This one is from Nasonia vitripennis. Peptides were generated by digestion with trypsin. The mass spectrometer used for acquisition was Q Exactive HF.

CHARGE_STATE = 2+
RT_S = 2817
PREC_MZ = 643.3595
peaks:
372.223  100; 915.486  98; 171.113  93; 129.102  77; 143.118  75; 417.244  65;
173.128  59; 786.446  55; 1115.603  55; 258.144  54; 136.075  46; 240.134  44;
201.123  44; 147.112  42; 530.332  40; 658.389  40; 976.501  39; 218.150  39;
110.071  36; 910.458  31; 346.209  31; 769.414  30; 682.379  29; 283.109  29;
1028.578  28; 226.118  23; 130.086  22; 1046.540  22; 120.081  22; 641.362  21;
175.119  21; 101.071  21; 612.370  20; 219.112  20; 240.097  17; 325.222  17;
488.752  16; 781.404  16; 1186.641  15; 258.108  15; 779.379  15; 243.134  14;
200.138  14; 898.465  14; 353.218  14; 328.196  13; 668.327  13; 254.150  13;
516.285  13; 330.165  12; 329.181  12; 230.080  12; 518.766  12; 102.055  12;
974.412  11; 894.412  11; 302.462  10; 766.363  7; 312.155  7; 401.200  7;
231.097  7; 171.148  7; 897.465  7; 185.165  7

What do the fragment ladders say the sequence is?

The precursor ion at m/z 643.3595 carries charge 2+, so its neutral mass is 1284.704 Da.

y ladder as read from the C-terminus, with water plus a proton (19.018) as the base:
y1 147.112: +128.094 = K
y2 218.150: +71.038 = A
y3 346.209: +128.059 = Q
y4 417.244: +71.035 = A
y5 530.332: +113.088 = L/I
y6 658.389: +128.057 = Q
y7 786.446: +128.057 = Q
y8 915.486: +129.040 = E
y9 1028.578: +113.092 = L/I
y10 1115.603: +87.025 = S
y11 1186.641: +71.038 = A
Spacing between the final y ion and MH+: 99.07 = V

The b-ion series, read from the N-terminus, with a start of 1.007 (one proton):
b2 171.113: +170.106 = a gap consistent with A + V, or G + L/I
b3 258.144: +87.031 = S

The peptide that matches is VASLEQQLAQAK, with a calculated mass of 1284.704 Da. The masses do not tell L from I, so that choice is not read from the ladders.

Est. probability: 99%
Assignments: 101.07 immonium Q; 102.06 immonium E; 129.10 y1-H2O; 130.09 y1-NH3; 143.12 a2; 147.11 y1; 171.11 b2; 200.14 y2-H2O; 201.12 y2-NH3; 218.15 y2; 240.10 internal EQ-H2O; 240.13 b3-H2O; 243.13 internal LE; 258.11 internal EQ; 258.14 b3; 312.16 internal SLE-H2O; 328.20 y3-H2O; 329.18 y3-NH3; 330.17 internal SLE; 346.21 y3; 353.22 b4-H2O; 401.20 internal ASLE; 417.24 y4; 530.33 y5; 641.36 y6-NH3; 658.39 y6; 769.41 y7-NH3; 786.45 y7; 898.47 y8-NH3; 915.49 y8; 1028.58 y9; 1115.60 y10; 1186.64 y11